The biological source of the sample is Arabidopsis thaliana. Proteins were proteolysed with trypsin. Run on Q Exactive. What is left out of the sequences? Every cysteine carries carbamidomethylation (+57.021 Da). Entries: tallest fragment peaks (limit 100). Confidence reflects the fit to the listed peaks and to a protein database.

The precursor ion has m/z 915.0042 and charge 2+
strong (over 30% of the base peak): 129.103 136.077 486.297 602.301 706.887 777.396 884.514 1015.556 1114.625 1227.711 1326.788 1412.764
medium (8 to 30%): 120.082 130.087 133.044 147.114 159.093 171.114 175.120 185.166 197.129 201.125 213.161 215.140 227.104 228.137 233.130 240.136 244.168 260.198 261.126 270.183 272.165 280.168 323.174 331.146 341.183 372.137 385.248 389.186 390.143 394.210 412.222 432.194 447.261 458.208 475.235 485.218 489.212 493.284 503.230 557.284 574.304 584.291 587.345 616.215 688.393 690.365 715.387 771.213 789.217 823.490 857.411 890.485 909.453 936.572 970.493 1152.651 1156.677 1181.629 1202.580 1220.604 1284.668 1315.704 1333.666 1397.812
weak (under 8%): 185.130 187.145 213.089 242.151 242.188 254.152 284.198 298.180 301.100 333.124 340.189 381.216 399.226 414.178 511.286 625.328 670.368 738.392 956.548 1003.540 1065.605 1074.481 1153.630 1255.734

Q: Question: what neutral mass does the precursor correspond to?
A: Neutral mass: 1827.994 Da; formula: (m/z − 1.00728) × 2.

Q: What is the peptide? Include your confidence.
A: LGCTAVIVMPVTTPEIK [99%]

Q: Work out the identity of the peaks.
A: y_1 = 147.11 | y_2 = 260.20 | y_4 = 486.30 | y_5 = 587.35 | y_6 = 688.39 | y_8 = 884.51 | y_9 = 1015.56 | y_10 = 1114.63 | y_11 = 1227.71 | y_12 = 1326.79 | y_13 = 1397.81 | b_2 = 171.11 | b_3 = 331.15 | b_4 = 432.19 | b_5 = 503.23 | b_6 = 602.30 | b_7 = 715.39 | y_1-18 = 129.10 | y_1-17 = 130.09 | y_2-18 = 242.19 | b_5-18 = 485.22 | b_6-18 = 584.29 | a_5 = 475.24 | a_6 = 574.30 | int TAV-18 = 254.15 | int TAV = 272.17 | int PVT-18 = 280.17 | int AVI = 284.20 | int PVT = 298.18 | int CTA = 333.12 | int PEI = 340.19 | int TAVI = 385.25 | int PVTT = 399.23 | int PVTTPE = 625.33 | immonium C(cam) = 133.04

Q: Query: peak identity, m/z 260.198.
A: The peak at m/z 260.198 is assigned to y_2, which represents the last 2 residues (IK), charge 1+.